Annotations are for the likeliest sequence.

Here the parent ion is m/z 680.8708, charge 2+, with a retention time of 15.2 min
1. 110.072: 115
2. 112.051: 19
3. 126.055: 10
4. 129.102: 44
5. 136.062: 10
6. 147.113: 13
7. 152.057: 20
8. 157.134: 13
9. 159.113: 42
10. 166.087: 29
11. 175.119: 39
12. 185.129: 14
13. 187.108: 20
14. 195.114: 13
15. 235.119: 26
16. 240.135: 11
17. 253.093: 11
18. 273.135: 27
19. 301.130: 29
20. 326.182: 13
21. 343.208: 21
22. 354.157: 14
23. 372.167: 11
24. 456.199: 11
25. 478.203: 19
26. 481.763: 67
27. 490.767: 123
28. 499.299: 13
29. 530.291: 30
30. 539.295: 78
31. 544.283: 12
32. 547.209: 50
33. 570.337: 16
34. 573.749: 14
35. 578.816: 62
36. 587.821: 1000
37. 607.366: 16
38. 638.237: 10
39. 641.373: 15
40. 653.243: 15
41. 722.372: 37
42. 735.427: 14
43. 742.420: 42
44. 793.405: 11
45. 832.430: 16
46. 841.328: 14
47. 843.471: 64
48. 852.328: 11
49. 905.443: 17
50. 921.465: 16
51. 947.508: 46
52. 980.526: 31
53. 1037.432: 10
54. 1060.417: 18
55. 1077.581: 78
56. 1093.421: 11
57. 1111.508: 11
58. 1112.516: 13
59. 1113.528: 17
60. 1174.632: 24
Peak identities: 175.12 = y1, 343.21 = y3, 499.30 = y5, 570.34 = y6, 641.37 = y7, 742.42 = y8, 843.47 = y9, 980.53 = y10, 490.77 = y10++, 1077.58 = y11, 539.30 = y11++, 1174.63 = y12, 587.82 = y12++, 187.11 = b2, 326.18 = y3-NH3, 481.76 = y10-H2O++, 530.29 = y11-H2O++, 578.82 = y12-H2O++, 159.11 = a2, 195.11 = internal-PP, 235.12 = internal-PH, 110.07 = H immonium
First choice: SVPPHTTAAGVPAR, secure
Modified residues: none
Chemical formula: C59H97N19O18
Precursor mass error: +0.8 ppm
Explained intensity: 74%
Taxon: Photorhabdus laumondii
Measured neutral mass: 1359.727 Da

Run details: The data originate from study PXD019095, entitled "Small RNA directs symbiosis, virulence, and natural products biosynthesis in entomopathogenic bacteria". organism=Photorhabdus laumondii. The proteins were cleaved with trypsin. Acquired on Q Exactive.